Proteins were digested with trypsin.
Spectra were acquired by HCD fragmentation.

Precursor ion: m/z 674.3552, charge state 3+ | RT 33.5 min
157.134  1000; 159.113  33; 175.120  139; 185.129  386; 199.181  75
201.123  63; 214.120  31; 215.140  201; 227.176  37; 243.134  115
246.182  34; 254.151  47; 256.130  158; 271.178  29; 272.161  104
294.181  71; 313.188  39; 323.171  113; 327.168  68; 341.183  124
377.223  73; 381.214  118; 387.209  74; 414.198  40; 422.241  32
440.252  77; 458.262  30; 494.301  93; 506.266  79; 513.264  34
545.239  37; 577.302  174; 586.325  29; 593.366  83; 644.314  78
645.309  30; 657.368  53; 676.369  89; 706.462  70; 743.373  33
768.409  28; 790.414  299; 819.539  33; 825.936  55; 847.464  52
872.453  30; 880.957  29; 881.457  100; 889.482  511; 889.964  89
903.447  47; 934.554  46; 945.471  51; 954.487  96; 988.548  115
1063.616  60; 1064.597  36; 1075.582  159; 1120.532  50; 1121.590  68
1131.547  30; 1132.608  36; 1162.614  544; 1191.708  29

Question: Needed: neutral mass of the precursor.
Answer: It is 2020.044 Da, since (m/z − 1.00728) × 3 gives that value.

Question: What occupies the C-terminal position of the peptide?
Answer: Lysine, K.

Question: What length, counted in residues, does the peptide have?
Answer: It has 17 residues.

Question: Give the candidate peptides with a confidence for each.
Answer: IEQDNETKEDLIVLSFK - 0.99

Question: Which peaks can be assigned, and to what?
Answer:
- a(2), 215.140
- b(2), 243.134
- y(2), 294.181
- y(3), 381.214
- y(4), 494.301
- y(5), 593.366
- y(6), 706.462
- y(13)++, 768.409
- y(7), 819.539
- y(14)++, 825.936
- y(15)-H2O++, 880.957
- y(15)-NH3++, 881.457
- y(15)++, 889.964
- y(8), 934.554
- y(16)-H2O++, 945.471
- y(16)++, 954.487
- y(9), 1063.616
- y(10), 1191.708
Likely interfering peptide: AISSVVNVAEMVK (2+), giving b(2) 185.129, y(2) 246.182, b(3) 272.161, y(3) 377.223, b(5) 458.262, y(4) 506.266, y(5) 577.302, y(6) 676.369, y(7) 790.414, y(8) 889.482, y(9) 988.548, y(10) 1075.582, y(11) 1162.614